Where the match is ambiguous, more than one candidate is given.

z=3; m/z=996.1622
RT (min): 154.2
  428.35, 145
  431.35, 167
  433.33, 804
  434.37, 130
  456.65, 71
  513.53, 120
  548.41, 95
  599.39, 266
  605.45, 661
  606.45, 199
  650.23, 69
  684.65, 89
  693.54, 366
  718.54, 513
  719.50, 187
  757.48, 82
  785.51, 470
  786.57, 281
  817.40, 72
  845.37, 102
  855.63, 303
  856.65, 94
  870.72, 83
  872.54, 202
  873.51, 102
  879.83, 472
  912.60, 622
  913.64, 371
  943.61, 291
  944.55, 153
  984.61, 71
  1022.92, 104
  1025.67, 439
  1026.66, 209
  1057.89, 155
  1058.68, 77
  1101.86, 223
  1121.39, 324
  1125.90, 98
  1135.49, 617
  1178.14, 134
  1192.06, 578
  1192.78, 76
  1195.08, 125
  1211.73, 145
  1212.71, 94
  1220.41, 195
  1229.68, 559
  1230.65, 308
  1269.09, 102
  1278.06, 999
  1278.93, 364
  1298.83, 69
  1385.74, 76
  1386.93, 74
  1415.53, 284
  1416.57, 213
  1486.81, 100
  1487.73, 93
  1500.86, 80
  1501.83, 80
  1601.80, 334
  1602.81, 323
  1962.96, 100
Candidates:
1. [+229.1629]-SNPAWSAGGGDWADSSSVLGHLGDGK[+229.1629] (prob. 99%)
Calculated mass: 2985.4623 Da
Precursor mass error: +0.8 ppm
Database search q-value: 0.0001
Organism: Homo sapiens
Stretches of unproven order: S1-N2, P3-A4, G8-D11, W12-A13, S17-V18, G25-K26
Ions assigned: b24²⁺ = 1278.06; y2 = 433.33; y4 = 605.45; y7 = 912.60; b21²⁺ = 1135.49; b22²⁺ = 1192.06; b11 = 1229.68; y5 = 718.54; y15²⁺ = 879.83; b5 = 785.51; y8 = 1025.67; y7 M+1 = 913.64; y12²⁺ = 693.54; b14 = 1601.80; b14 M+1 = 1602.81; b11 M+1 = 1230.65; y6 = 855.63; b7 = 943.61; b4 = 599.39; y21²⁺ = 1101.86; y8 M+1 = 1026.66; b6 = 872.54; y4 M+1 = 606.45; b23²⁺ = 1220.41; y5 M+1 = 719.50; b2 = 431.35; b7 M+1 = 944.55; y6²⁺ = 428.35; y10 = 1211.73; y2 M+1 = 434.37; y8²⁺ = 513.53; y19²⁺ = 1022.92; b6 M+1 = 873.51; b15²⁺ = 845.37; b13 = 1486.81; y3 = 548.41; y10 M+1 = 1212.71; y6 M+1 = 856.65; b13 M+1 = 1487.73; y15-H2O²⁺ = 870.72; a5 = 757.48; y13 M+1 = 1501.83; y13 = 1500.86; y12 = 1385.74; y12 M+1 = 1386.93; y7²⁺ = 456.65; y11 = 1298.83; y11²⁺ = 650.23

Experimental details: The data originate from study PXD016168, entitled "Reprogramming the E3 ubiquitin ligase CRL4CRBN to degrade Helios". Sample origin: Homo sapiens. The sample: run type: fraction series; strain: Jurkat; material: cells; health: T-cell acute lymphoblastic leukemia cell line; time: 4 hours; tmt channels: vehicle (DMSO) x3, ALV1 1 µM, ALV2 1 µM; fraction: 12. Digestion: trypsin. Mass spectrometer Orbitrap Fusion Lumos, fragmentation CID. Fragment tolerance: 0.5 m/z.